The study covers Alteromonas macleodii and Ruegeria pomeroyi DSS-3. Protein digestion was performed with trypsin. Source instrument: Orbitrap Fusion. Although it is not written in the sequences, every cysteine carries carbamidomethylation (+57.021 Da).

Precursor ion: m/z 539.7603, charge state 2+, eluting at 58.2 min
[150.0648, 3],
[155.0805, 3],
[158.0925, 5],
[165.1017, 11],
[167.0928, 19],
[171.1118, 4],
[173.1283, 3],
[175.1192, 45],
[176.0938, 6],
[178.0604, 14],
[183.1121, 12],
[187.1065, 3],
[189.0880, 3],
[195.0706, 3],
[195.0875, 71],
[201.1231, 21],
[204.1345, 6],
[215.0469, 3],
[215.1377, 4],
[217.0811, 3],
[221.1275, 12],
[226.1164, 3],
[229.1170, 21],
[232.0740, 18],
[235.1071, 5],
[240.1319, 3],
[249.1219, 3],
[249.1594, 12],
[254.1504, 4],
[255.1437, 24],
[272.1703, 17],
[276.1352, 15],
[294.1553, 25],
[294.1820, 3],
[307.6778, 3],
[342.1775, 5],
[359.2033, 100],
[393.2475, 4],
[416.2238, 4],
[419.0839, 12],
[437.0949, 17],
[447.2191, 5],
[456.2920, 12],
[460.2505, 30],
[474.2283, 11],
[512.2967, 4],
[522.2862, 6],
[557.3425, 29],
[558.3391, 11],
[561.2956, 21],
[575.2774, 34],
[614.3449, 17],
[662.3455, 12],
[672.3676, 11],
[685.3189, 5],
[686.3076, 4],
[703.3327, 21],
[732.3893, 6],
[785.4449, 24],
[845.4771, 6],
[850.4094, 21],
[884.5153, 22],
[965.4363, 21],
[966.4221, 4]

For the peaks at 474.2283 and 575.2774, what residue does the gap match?
The separation is 101.0491, consistent with threonine (T) at residue mass 101.0477.

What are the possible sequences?
1) IDFQTDPSR, probability 0.99

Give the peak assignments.
158.09 y1-NH3
175.12 y1
201.12 a2
229.12 b2
342.18 y3-NH3
359.20 y3
474.23 y4
575.28 y5
685.32 y6-H2O
686.31 y6-NH3
703.33 y6
850.41 y7
965.44 y8

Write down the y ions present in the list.
y1, y3, y4, y5, y6, y7 and y8.

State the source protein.
Enoyl-CoA hydratase/isomerase family protein (SPO3700, Q5LM64, Ruegeria pomeroyi), residues 5 to 13.

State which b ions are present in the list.
b2.